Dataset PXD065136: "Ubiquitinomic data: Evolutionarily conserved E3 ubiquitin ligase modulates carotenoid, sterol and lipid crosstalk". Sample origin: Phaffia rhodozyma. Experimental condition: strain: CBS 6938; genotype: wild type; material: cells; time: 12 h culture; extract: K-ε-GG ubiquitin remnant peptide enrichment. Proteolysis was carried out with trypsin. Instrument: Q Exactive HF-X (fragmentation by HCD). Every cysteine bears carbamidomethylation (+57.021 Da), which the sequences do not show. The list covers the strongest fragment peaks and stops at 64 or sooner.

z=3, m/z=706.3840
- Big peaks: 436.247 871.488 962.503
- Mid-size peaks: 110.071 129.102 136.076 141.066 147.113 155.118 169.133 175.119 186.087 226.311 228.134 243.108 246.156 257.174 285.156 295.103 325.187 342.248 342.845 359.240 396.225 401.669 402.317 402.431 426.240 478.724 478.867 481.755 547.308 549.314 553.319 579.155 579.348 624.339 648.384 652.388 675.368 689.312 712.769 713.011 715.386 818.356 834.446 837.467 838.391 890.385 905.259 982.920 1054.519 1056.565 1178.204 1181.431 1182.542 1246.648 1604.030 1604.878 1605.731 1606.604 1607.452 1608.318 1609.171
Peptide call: VQIAHVADQVGQPVQAVETK
Confidence in the match: high
Other candidates: none
Modified residues: none
Molecular formula: C92H153N27O30
Monoisotopic mass: 2116.1277 Da
Explained intensity: 41%
Cleavages seen: 10 of 19
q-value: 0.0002
Species: Phaffia rhodozyma
Assigned peaks: immonium H 110.071, y1-H2O 129.102, y1 147.113, b2 228.134, internal QVG 285.156, internal QPV 325.187, internal PVQA 396.225, y8++ 436.247, b9++ 481.755, y5 547.308, b5 549.314, b6 648.384, y6 675.368, b8 834.446, y8 871.488, b9 962.503, y10 1056.565, b12 1246.648